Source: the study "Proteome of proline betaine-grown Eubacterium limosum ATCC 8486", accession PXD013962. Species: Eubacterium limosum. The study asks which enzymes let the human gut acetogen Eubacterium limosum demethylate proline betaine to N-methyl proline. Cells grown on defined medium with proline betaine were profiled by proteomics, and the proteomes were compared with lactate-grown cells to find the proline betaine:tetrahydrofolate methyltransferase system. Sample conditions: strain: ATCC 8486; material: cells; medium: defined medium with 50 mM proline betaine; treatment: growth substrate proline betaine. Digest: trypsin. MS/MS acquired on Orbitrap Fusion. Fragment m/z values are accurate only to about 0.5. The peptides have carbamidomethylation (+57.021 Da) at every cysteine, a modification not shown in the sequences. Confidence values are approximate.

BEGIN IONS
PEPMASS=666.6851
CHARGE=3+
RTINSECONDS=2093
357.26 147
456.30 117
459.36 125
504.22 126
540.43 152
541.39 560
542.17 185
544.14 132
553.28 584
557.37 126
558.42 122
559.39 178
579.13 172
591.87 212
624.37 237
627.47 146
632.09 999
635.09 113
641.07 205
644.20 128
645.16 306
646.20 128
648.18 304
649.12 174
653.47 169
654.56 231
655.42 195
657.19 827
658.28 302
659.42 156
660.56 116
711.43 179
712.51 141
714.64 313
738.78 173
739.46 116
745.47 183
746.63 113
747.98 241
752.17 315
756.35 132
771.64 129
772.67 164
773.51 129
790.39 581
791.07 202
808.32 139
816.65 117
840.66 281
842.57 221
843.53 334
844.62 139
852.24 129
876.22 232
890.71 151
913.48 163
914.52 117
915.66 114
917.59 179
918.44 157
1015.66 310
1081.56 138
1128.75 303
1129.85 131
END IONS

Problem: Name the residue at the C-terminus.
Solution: Lysine, i.e. K.

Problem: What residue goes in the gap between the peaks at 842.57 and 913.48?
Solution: Between the peaks lies a gap of 70.91, matching alanine (A), for which the residue mass is 71.04.

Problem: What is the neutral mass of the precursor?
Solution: With 1.00728 as the proton mass, (m/z − 1.00728) × 3 = 1997.033 Da.

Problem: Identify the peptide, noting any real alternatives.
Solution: YNLIAGIATPAAMSAYAATK
Est. probability: 0.99

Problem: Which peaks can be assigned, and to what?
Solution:
504.22	b4
541.39	y11²⁺
553.28	y5
557.37	b5-H2O
579.13	b12²⁺
591.87	y12²⁺
624.37	y6
627.47	y13²⁺
711.43	y7
714.64	b15-H2O²⁺
745.47	b7
746.63	b7 isotope
747.98	y16²⁺
840.66	b17²⁺
842.57	y8
876.22	b18²⁺
913.48	y9
914.52	y9 isotope
917.59	b9 or b19-H2O²⁺
1081.56	y11

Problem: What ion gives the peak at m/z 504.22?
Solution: It is b4 at m/z 504.22: the first 4 residues (YNLI), charge 1+.

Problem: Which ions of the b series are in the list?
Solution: b4, b7, b12, b17 and b18.

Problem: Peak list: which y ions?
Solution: y5, y6, y7, y8, y9, y11, y12, y13 and y16.

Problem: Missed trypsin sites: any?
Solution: Missed cleavages: none.